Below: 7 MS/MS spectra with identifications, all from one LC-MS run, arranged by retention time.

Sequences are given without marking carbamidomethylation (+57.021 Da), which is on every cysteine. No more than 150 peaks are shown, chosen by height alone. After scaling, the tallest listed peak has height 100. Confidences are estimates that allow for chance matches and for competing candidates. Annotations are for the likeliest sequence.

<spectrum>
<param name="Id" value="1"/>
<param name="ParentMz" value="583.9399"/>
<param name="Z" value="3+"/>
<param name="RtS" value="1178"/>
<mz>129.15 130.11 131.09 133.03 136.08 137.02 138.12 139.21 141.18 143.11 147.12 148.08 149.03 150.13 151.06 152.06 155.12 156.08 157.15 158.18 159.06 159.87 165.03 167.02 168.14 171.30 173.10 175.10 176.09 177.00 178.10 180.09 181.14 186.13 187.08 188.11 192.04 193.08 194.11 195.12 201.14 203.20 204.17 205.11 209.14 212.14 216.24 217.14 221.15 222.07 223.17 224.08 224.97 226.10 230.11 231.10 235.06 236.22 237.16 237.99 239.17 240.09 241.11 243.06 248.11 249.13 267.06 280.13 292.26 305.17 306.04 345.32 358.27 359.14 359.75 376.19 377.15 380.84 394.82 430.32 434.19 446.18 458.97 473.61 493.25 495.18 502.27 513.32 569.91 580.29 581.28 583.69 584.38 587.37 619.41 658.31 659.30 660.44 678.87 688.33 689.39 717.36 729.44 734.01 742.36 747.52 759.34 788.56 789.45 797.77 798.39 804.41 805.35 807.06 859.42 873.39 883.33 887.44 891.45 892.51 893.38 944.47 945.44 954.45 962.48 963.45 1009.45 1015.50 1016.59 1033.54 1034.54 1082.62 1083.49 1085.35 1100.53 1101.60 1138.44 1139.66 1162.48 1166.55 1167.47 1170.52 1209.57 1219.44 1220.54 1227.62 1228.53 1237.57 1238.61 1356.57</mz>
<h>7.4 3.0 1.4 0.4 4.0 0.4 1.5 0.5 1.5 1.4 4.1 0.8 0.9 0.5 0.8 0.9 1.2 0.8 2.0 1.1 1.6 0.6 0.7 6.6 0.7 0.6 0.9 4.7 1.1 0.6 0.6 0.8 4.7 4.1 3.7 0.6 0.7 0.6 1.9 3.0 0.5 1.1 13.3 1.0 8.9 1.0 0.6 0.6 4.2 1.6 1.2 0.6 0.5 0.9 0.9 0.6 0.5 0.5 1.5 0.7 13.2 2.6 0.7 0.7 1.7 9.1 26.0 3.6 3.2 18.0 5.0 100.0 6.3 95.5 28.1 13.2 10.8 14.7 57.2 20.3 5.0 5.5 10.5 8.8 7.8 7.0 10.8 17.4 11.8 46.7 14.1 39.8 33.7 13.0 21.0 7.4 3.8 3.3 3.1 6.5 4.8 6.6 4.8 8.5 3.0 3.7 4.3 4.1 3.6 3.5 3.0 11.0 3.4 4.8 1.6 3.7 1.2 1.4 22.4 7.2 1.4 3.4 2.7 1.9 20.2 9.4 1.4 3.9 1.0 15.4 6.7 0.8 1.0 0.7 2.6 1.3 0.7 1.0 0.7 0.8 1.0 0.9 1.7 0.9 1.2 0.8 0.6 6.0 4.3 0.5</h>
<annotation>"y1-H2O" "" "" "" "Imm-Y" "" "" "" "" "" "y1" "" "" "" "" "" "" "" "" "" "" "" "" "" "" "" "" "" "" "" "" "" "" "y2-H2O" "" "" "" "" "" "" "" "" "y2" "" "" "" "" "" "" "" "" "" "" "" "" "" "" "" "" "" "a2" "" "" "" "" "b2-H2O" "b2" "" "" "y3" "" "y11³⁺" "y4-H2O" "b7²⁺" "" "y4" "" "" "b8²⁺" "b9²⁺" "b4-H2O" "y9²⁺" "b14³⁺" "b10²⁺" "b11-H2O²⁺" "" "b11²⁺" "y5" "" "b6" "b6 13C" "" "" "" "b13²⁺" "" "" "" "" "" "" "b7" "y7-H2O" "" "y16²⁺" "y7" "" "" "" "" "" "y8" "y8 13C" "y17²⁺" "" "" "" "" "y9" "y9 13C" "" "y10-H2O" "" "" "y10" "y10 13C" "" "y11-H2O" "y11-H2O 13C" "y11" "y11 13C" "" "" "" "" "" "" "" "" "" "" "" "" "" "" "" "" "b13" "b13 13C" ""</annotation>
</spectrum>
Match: HEQGAGHAASGYAHATGK
Probability: 0.99
Calculated mass: 1748.7979 Da | Mass error: -0.0 ppm | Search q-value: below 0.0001 | From protein: Acetolactate synthase (ilvB, I7FZV4) | Protein's organism: Mycolicibacterium smegmatis | Observed mass: 1748.798 Da | Order not shown by the fragments: Q3-G6, Y12-A13

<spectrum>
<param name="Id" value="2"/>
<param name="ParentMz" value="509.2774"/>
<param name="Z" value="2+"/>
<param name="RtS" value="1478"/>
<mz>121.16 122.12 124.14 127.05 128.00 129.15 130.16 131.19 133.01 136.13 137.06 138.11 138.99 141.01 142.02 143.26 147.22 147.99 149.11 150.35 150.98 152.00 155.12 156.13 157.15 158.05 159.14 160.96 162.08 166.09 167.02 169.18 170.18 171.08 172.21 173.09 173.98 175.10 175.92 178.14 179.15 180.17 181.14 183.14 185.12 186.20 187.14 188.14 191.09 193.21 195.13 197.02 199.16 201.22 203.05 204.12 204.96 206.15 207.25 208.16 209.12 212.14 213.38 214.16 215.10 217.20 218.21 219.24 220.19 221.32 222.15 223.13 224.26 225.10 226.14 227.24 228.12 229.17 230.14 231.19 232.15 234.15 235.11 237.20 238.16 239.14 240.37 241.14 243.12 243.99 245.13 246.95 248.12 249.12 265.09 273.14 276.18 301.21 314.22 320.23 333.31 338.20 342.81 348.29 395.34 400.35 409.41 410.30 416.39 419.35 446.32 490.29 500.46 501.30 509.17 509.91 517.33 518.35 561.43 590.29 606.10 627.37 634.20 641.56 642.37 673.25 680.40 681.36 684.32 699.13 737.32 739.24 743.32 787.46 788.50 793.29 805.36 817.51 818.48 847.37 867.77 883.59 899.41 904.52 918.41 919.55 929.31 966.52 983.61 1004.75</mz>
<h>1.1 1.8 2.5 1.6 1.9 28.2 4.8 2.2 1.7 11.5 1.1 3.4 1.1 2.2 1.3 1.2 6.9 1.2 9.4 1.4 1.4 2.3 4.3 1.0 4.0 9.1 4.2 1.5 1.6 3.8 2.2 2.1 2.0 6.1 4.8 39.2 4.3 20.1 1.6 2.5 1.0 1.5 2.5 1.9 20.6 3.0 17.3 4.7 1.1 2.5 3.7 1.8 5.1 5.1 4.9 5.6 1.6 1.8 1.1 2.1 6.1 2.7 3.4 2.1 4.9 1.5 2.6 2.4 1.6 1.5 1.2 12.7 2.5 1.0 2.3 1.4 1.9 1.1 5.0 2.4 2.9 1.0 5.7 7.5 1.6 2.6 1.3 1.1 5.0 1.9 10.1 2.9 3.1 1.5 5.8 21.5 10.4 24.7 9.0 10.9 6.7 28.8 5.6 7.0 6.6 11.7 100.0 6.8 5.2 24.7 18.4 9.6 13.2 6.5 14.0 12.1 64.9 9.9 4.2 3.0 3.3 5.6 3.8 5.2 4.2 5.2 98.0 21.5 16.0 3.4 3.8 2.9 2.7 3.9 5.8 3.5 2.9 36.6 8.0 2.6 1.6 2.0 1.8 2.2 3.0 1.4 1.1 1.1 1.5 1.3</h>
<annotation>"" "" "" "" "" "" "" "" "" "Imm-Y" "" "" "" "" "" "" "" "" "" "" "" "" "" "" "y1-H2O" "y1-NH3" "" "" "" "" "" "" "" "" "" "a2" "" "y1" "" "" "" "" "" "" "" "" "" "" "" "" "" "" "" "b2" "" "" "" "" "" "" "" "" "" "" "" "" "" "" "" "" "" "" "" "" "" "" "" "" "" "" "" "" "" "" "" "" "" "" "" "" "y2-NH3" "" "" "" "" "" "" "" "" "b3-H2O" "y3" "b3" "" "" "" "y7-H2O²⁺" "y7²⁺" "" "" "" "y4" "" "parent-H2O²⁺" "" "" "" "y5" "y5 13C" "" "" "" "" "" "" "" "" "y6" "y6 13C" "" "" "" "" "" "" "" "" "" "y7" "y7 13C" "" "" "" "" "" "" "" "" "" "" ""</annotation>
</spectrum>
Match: TVHYALASR
Probability: 0.99
Calculated mass: 1016.5403 Da | Mass error: -0.1 ppm | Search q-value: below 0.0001 | Observed mass: 1016.540 Da | Order not shown by the fragments: T1-V2, A7-S8

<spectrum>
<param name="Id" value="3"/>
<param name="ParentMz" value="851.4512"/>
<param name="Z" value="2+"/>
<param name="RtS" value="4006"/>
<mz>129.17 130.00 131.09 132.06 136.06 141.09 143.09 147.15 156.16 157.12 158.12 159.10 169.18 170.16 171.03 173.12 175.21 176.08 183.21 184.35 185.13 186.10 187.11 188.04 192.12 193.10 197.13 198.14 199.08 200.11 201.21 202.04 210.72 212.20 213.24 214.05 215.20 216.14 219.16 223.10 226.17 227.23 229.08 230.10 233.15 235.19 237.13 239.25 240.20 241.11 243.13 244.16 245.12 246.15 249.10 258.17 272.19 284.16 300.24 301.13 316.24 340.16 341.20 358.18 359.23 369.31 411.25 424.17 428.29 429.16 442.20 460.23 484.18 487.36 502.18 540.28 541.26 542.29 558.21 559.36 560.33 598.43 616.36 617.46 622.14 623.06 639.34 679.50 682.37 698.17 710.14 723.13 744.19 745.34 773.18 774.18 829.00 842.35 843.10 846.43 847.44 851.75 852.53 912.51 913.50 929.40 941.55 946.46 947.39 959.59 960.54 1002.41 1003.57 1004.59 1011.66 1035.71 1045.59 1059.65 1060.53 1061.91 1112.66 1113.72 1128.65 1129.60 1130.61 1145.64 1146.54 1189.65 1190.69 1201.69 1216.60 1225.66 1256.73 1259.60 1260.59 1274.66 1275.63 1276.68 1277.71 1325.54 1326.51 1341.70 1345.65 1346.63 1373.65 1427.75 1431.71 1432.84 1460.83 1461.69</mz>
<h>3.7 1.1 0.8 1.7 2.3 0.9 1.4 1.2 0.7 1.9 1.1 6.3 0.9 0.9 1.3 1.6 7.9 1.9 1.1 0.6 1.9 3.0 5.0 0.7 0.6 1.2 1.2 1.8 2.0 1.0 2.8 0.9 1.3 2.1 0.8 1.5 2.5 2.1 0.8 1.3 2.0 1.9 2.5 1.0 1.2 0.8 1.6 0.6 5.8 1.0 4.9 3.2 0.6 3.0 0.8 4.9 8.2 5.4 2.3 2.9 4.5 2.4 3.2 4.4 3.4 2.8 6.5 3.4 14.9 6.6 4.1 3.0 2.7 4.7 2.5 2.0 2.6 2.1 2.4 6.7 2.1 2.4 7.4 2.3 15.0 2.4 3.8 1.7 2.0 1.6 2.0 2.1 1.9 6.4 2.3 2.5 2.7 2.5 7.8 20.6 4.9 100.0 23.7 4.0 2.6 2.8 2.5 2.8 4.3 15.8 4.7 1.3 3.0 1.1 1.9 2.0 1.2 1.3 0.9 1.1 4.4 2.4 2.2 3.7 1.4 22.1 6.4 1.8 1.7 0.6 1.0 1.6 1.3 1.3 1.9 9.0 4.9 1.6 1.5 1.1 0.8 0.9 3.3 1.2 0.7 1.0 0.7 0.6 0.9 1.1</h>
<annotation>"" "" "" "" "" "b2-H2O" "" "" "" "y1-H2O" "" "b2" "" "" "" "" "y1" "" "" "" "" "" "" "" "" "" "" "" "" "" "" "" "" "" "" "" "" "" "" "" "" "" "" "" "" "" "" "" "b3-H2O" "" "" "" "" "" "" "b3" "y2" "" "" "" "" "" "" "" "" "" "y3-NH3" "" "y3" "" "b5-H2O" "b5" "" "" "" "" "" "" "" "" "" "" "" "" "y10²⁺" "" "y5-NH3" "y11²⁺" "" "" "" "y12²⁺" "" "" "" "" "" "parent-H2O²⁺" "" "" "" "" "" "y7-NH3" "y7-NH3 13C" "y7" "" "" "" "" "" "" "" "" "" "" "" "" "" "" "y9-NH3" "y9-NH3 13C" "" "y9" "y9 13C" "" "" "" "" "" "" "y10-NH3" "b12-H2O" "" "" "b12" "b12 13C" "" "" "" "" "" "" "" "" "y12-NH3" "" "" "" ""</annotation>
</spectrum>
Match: ASVSDITVCILDRPR
Probability: 0.99
Calculated mass: 1700.8880 Da | Mass error: -0.1 ppm | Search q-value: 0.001 | From protein: Fructose-1,6-bisphosphatase (glpX, I7FJN7) | Protein's organism: Mycolicibacterium smegmatis | Observed mass: 1700.888 Da | Order not shown by the fragments: A1-S2, T7-V8, C9-D12

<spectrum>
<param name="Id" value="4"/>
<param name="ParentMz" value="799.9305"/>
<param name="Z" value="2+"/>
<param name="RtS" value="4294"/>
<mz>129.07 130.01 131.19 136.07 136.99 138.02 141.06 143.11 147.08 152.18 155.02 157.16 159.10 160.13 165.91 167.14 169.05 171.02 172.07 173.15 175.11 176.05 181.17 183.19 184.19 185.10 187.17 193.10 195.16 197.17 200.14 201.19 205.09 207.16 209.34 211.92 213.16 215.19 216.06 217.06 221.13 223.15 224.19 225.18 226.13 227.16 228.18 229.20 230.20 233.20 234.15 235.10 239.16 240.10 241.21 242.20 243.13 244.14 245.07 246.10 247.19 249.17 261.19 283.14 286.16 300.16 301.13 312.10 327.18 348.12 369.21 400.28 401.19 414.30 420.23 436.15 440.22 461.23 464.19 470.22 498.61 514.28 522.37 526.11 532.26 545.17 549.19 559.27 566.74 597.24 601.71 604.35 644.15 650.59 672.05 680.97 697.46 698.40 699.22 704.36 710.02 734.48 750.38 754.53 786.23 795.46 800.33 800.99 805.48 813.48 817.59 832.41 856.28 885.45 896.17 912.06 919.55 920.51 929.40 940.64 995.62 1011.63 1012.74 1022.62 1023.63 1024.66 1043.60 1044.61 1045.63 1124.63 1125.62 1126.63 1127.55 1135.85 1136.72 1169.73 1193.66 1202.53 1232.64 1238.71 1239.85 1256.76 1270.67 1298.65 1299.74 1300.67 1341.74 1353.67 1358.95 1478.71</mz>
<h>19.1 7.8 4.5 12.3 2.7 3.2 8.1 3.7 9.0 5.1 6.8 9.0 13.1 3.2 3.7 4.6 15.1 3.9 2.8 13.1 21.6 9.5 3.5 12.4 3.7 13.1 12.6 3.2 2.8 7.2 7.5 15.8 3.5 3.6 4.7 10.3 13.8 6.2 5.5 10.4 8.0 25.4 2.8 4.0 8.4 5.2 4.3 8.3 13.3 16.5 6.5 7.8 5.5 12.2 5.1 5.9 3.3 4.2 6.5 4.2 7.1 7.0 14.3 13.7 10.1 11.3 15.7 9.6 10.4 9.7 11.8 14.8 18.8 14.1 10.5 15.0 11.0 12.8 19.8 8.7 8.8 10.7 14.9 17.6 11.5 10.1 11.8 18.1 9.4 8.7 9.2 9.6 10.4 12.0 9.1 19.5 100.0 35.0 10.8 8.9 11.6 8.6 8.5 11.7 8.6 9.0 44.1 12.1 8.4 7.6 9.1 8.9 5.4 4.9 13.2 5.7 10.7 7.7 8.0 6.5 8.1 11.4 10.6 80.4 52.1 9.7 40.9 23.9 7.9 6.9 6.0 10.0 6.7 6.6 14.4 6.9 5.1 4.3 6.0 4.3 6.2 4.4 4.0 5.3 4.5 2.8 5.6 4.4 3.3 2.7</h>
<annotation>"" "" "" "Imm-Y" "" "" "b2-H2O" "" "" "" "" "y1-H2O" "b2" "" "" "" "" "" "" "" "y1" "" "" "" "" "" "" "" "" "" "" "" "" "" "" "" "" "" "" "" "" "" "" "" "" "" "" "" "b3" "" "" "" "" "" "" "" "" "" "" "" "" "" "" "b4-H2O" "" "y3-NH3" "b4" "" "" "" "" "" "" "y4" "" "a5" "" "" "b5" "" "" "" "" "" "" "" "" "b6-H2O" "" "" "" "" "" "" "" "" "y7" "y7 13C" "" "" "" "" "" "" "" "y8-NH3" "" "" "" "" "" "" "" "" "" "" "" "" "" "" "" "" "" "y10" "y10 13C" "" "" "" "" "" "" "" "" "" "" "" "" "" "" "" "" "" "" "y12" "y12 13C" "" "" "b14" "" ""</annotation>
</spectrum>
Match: TGAAYLPIDPSVPAAR
Probability: 0.99
Calculated mass: 1597.8464 Da | Mass error: +0.0 ppm | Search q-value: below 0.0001 | From protein: Linear gramicidin synthetase subunit D (mps2, Q3L891) | Protein's organism: Mycolicibacterium smegmatis | Observed mass: 1597.846 Da | Order not shown by the fragments: T1-G2, P7-D9, P10-V12, P13-A14

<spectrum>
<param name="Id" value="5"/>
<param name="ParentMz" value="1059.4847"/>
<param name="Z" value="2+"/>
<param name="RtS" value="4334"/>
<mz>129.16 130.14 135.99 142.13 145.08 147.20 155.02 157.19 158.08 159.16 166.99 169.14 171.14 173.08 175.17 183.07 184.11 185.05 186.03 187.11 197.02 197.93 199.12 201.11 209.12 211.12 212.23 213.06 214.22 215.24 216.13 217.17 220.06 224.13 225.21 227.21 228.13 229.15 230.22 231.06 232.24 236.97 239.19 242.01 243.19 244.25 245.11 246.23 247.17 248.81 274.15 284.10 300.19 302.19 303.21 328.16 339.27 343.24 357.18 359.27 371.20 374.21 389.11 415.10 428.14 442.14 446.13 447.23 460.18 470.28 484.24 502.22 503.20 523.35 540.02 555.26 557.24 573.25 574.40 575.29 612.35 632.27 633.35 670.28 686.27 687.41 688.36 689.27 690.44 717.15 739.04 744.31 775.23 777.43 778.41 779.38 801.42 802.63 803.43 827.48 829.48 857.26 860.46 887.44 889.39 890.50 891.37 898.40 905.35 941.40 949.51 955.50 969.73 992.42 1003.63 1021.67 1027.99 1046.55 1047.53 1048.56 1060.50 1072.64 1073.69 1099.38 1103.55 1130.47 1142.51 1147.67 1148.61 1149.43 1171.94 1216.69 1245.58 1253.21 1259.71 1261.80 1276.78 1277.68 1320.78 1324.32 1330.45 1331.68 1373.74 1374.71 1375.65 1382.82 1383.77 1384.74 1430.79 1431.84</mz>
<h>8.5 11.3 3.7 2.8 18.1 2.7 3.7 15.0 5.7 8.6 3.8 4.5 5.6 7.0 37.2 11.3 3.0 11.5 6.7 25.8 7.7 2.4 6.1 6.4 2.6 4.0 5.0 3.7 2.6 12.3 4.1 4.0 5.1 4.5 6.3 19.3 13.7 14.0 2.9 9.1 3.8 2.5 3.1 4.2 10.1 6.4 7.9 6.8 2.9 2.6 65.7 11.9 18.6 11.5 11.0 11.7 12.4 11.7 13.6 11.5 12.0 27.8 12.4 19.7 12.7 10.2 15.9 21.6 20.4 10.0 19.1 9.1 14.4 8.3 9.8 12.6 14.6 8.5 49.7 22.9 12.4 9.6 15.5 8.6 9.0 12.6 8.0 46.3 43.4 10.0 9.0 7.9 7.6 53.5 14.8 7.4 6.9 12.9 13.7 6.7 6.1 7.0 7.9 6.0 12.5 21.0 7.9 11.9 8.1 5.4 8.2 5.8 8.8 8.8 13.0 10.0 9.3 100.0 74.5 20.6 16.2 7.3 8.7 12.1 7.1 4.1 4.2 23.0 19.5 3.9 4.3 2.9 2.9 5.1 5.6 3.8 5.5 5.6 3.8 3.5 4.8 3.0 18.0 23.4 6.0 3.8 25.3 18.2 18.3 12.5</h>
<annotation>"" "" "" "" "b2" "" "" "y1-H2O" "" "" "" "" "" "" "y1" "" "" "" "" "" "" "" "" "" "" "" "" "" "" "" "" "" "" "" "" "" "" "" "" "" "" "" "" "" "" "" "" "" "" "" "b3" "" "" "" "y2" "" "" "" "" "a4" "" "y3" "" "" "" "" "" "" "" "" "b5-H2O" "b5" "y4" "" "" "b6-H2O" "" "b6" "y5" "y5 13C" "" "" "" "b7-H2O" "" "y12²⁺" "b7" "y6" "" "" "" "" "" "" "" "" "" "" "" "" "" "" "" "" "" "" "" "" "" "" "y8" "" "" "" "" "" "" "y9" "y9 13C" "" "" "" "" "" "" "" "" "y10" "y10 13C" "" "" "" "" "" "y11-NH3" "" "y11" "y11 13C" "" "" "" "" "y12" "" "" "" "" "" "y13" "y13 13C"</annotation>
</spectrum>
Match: SGEIDADGPETPFIDAEAQR
Probability: 0.98
Calculated mass: 2116.9549 Da | Mass error: -0.0 ppm | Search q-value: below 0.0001 | From protein: Aminopeptidase N (MSMEI_4573, I7FI17) | Protein's organism: Mycolicibacterium smegmatis | Observed mass: 2116.955 Da | Order not shown by the fragments: S1-G2, I4-D5, F13-I14

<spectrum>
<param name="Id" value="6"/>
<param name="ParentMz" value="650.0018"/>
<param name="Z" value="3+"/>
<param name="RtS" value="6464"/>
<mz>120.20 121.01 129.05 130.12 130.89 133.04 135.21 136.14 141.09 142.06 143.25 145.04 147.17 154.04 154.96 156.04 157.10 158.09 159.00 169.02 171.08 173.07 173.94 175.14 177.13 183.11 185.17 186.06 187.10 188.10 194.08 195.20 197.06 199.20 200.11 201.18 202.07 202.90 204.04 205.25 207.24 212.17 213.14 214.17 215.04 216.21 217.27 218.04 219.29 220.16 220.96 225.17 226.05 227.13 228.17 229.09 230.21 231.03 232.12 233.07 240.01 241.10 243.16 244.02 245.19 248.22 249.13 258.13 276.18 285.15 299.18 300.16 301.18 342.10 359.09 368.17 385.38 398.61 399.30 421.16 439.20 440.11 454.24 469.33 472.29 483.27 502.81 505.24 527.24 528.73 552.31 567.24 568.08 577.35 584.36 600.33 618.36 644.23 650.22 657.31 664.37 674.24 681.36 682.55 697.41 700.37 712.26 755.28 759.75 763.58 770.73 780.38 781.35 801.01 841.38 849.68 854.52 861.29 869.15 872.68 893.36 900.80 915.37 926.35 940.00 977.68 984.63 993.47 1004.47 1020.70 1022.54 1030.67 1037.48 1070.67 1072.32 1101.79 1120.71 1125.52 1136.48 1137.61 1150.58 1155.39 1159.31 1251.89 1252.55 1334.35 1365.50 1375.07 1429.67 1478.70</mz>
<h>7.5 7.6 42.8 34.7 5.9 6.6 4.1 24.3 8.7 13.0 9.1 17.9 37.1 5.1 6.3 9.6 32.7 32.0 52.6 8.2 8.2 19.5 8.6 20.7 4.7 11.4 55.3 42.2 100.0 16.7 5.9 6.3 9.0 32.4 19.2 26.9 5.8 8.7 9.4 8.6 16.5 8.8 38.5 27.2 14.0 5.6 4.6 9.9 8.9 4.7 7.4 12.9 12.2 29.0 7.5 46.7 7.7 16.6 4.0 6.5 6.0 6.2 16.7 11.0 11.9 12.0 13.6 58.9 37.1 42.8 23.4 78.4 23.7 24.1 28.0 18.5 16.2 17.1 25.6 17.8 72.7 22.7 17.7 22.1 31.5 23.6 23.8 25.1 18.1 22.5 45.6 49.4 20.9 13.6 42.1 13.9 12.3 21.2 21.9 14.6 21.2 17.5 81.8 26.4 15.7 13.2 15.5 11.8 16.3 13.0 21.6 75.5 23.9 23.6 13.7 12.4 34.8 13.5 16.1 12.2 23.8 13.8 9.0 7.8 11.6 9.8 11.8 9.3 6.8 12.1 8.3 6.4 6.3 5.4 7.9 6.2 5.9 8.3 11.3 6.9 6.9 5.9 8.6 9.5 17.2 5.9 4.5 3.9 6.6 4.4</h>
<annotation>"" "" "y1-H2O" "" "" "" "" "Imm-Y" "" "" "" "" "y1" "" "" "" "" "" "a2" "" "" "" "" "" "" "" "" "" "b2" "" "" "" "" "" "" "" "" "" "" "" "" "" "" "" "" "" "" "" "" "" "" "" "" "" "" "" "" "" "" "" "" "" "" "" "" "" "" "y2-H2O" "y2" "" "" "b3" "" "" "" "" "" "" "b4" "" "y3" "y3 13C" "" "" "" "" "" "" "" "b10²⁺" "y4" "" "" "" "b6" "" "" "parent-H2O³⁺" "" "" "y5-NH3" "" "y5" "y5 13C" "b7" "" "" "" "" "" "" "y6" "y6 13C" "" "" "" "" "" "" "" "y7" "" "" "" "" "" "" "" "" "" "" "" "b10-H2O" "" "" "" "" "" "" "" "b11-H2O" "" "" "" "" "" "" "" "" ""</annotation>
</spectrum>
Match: DALVNAIDDQLVELYEK
Probability: 0.99
Calculated mass: 1946.9837 Da | Mass error: -0.1 ppm | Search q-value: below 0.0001 | From protein: Uncharacterized protein (MSMEG_4306, A0R095) | Protein's organism: Mycolicibacterium smegmatis | Observed mass: 1946.984 Da | Order not shown by the fragments: D1-A2, N5-A6, D8-Q10

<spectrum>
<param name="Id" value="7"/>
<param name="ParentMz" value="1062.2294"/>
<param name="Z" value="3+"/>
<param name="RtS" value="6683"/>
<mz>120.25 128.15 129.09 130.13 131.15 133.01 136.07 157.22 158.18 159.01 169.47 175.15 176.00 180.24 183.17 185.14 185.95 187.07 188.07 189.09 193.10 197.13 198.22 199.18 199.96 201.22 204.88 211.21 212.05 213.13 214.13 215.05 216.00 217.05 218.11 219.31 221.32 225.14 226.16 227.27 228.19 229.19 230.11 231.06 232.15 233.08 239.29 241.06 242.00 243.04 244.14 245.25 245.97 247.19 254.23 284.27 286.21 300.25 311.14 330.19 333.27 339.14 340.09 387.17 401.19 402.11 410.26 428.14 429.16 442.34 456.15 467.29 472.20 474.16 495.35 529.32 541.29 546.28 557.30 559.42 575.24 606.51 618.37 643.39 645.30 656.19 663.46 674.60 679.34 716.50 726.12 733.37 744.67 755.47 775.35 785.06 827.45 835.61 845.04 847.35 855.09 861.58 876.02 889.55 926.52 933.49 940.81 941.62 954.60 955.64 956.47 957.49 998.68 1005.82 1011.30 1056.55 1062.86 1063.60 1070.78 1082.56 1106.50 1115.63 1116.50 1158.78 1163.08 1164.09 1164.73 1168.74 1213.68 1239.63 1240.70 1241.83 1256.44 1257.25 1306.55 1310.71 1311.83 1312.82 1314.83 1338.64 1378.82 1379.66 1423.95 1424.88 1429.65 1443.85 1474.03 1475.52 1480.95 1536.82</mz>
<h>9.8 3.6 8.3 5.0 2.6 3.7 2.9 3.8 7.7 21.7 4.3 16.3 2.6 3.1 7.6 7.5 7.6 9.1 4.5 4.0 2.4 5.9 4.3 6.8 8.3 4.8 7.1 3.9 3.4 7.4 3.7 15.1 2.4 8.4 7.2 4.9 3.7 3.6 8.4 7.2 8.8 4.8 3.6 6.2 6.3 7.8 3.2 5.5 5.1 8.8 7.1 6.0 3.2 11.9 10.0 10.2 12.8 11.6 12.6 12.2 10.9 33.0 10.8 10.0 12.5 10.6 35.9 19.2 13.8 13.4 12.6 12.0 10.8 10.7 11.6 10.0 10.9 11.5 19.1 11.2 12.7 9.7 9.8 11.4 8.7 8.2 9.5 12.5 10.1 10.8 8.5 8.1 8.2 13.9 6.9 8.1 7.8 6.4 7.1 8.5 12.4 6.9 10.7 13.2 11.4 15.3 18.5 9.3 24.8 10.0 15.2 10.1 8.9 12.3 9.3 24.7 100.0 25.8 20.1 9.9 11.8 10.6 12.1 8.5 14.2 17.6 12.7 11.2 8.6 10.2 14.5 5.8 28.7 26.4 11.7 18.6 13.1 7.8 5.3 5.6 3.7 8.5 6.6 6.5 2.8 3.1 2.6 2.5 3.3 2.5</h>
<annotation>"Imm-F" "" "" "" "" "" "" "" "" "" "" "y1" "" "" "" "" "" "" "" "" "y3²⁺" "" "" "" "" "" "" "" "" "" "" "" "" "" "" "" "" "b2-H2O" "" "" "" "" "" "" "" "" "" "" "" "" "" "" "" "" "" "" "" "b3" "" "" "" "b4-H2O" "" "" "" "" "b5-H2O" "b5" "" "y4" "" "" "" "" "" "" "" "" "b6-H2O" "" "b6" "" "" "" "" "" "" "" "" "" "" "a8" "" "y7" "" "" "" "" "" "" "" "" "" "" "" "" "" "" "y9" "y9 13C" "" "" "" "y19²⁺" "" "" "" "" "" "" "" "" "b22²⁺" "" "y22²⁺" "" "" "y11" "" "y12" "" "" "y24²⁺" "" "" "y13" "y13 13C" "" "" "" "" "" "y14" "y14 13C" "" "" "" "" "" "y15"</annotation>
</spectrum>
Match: ELGGAFVSVDVTETDQIIAAVDKAAELGPLR
Probability: 0.99
Calculated mass: 3183.6663 Da | Mass error: +0.0 ppm | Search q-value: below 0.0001 | Observed mass: 3183.666 Da | Order not shown by the fragments: E1-G3, G4-A5, S8-V9, D10-T12, E13-Q16, V21-D22, K23-A24, A25-L27, P29-L30

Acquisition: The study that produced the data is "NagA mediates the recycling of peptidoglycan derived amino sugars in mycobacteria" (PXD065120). The sample comes from Mycolicibacterium smegmatis. Recorded for this sample: material: whole cells; medium: Middlebrook 7H9; time: mid-exponential phase (OD600 0.8); genotype: wild type. The proteins had been digested by trypsin. Mass spectrometer: Orbitrap Fusion. Low-resolution MS/MS; allow 0.5 m/z on fragment masses.